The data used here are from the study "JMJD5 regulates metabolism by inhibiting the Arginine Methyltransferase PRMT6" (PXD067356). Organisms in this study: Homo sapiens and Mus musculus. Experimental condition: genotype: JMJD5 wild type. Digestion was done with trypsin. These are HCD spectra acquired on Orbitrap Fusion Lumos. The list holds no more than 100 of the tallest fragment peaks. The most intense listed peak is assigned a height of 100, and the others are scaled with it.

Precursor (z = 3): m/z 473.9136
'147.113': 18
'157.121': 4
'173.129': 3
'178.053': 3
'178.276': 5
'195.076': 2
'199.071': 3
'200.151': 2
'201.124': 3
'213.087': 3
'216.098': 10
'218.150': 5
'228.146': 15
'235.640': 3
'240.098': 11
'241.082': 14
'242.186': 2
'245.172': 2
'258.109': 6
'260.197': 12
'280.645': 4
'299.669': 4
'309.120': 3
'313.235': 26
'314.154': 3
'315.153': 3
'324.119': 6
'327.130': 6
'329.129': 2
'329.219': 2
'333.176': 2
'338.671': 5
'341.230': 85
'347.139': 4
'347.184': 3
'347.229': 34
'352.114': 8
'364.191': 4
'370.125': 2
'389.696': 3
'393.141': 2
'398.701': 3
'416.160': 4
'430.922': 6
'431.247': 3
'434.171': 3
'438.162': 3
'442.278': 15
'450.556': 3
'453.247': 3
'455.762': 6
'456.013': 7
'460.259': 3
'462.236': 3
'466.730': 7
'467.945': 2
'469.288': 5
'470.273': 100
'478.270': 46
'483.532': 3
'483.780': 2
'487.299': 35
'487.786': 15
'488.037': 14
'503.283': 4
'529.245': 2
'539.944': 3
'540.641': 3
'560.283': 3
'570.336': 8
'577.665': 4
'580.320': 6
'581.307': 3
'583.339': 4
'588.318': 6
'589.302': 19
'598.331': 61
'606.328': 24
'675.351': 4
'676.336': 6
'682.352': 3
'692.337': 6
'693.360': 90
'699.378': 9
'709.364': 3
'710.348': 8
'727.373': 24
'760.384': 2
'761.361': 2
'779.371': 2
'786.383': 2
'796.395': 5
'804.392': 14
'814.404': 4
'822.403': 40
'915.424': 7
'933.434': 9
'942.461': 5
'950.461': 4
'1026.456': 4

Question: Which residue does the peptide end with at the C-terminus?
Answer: Lysine (K)

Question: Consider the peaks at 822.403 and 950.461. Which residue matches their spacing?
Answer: The two peaks differ by 128.058; this matches glutamine (Q), residue mass 128.059.

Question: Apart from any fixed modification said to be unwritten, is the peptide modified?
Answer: No, nothing to report.

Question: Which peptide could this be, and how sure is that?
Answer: RAIEQESQMSLK, almost certain

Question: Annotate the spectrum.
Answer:
147.11	y1+
173.13	internal-SL-CO
200.15	a2+
201.12	internal-SL
216.10	internal-SQ
228.15	b2+
235.64	b4++
240.10	internal-EQ-H2O
242.19	y2-H2O+
258.11	internal-EQ
260.20	y2+
299.67	b5++
313.24	a3+
329.13	internal-SQM-H2O
329.22	y3-H2O+
338.67	y6-NH3++
341.23	b3+
347.14	internal-SQM
347.18	y6++
347.23	y3+
364.19	b6++
398.70	b7-H2O++
434.17	internal-SQMS
442.28	a4+
453.25	b4-NH3+
460.26	y4-H2O+
466.73	y8-H2O++
470.27	b4+
478.27	y4+
570.34	a5+
580.32	b5-H2O+
581.31	b5-NH3+
588.32	y5-H2O+
589.30	y5-NH3+
598.33	b5+
606.33	y5+
675.35	y6-H2O+
676.34	y6-NH3+
693.36	y6+
699.38	a6+
709.36	b6-H2O+
710.35	b6-NH3+
727.37	b6+
796.40	b7-H2O+
804.39	y7-H2O+
814.40	b7+
822.40	y7+
933.43	y8-NH3+
942.46	b8+
950.46	y8+

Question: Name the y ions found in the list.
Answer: y1, y2, y3, y4, y5, y6, y7 and y8.

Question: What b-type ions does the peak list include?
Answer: b2, b3, b4, b5, b6, b7 and b8.

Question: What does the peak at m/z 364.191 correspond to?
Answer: The peak at m/z 364.191 is b6++: the first 6 residues (RAIEQE), charge 2+.

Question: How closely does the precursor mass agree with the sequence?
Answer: The m/z calculates to 473.9135, so the error is +0.1 ppm.